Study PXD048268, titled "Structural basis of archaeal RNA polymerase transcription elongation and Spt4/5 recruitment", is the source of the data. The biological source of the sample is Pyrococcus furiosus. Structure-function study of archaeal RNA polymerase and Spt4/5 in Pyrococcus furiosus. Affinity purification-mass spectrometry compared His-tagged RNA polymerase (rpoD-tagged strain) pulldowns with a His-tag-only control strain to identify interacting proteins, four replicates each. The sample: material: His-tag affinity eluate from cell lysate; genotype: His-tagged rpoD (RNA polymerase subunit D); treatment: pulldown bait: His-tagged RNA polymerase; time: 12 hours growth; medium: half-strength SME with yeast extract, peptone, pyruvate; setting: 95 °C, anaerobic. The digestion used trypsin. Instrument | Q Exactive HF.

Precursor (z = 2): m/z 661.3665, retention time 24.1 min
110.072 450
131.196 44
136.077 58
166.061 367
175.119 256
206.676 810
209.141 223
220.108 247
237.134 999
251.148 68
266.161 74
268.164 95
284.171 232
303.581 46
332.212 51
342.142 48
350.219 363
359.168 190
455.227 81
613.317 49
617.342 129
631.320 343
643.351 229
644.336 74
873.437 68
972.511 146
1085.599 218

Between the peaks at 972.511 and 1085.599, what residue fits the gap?
gap=113.088; residue=leucine or isoleucine (L/I); residue mass=113.084

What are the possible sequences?
* VHIVIEPSYHK | confident, 99%

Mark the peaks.
imm. H (110.072), imm. Y (136.077), a2 (209.141), b2 (237.134), int. HI (251.148), y2-H2O (266.161), y2 (284.171), b3-H2O (332.212), b3 (350.219), y5 (631.320), y8 (972.511), y9 (1085.599)

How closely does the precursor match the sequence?
Error in ppm: -0.4 (calculated m/z 661.3668).

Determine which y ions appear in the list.
y2, y5, y8 and y9.